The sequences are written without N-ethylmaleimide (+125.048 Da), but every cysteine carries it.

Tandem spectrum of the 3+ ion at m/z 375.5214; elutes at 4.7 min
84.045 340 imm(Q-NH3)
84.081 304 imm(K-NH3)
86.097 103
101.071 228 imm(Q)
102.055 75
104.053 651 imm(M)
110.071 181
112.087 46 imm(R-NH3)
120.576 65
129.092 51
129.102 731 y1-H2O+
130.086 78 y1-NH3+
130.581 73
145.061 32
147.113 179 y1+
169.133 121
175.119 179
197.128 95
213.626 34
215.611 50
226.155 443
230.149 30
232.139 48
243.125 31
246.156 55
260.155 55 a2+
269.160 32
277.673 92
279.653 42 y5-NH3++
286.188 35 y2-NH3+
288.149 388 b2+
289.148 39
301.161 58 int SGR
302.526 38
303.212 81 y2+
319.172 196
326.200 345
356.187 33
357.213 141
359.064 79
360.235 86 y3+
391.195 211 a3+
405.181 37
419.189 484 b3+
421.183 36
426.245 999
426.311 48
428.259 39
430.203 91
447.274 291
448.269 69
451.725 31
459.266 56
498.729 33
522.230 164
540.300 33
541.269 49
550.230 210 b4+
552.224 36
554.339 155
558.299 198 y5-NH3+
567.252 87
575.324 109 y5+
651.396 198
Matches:
- RMMMQSGRK (99%)
Chemical formula: C43H81N17O12S3
Monoisotopic mass: 1123.5413 Da
Mass error: +1.0 ppm
Matched intensity: 47%
Observed mass: 1123.542 Da

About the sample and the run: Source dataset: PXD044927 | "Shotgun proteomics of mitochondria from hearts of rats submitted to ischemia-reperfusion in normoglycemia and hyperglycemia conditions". Sample origin: Rattus norvegicus. The peptides result from digestion with trypsin. Instrument used: Q Exactive HF.